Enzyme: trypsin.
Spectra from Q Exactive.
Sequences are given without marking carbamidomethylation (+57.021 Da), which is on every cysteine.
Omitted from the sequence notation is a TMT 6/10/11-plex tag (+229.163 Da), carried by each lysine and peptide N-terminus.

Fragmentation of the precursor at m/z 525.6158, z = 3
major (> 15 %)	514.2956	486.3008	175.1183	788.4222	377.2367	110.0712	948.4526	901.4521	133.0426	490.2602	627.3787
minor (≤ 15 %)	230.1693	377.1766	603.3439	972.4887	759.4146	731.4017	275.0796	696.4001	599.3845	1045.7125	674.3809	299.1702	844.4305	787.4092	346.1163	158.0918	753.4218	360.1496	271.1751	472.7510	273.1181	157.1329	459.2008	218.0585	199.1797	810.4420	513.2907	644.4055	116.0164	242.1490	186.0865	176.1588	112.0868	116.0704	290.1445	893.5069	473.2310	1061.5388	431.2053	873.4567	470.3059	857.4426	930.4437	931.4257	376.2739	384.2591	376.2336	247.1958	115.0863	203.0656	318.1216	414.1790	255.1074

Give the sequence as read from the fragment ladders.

The precursor ion (m/z 525.6158, charge 3+) has a neutral mass of 1573.826 Da.

Starting from water plus a proton (19.018), the y series reads from the C-terminus:
y1 175.1183: +156.1005 = R
y2 290.1445: +115.0262 = D
y3 377.1766: +87.0321 = S
y4 490.2602: +113.0836 = L/I
y5 603.3439: +113.0837 = L/I
y6 674.3809: +71.0370 = A
y7 731.4017: +57.0208 = G
y8 788.4222: +57.0205 = G
y9 948.4526: +160.0304 = C(+57.02)
y10 1061.5388: +113.0862 = L/I
Last y ion to whole peptide (MH+): 513.29 = a gap that fits F + H, after taking off the terminal +229.16 (order open)

Start at 1.007 (a proton) and follow the b series from the N-terminus:
b1 377.2367: +376.2294 = F with the terminal +229.16
b2 514.2956: +137.0589 = H
b3 627.3787: +113.0831 = L/I
b4 787.4092: +160.0305 = C(+57.02)
b5 844.4305: +57.0213 = G
b6 901.4521: +57.0216 = G
b7 972.4887: +71.0366 = A

The peptide comes out as FHLCGGALISDR, calculated mass 1573.824 Da. The steps do not tell L from I, so the letters chosen there are not shown by the ladders.

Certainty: almost certain
Peaks accounted for: Imm-H = 110.0712 | Imm-R-NH3 = 112.0868 | Imm-C(cam) = 133.0426 | y1-NH3 = 158.0918 | y1 = 175.1183 | internal GGA = 186.0865 | internal SD = 203.0656 | internal CG = 218.0585 | tag ion = 230.1693 | internal GAL = 242.1490 | y2-NH3 = 273.1181 | internal CGG = 275.0796 | y2 = 290.1445 | internal GGAL = 299.1702 | internal CGGA = 346.1163 | y3-NH3 = 360.1496 | y3 = 377.1766 | b1 = 377.2367 | y4-NH3 = 473.2310 | a2 = 486.3008 | y4 = 490.2602 | b2 = 514.2956 | a3 = 599.3845 | y5 = 603.3439 | b3 = 627.3787 | y6 = 674.3809 | y7 = 731.4017 | a4 = 759.4146 | b4 = 787.4092 | y8 = 788.4222 | b5 = 844.4305 | a6 = 873.4567 | b6 = 901.4521 | y9-H2O = 930.4437 | y9-NH3 = 931.4257 | y9 = 948.4526 | b7 = 972.4887 | y10 = 1061.5388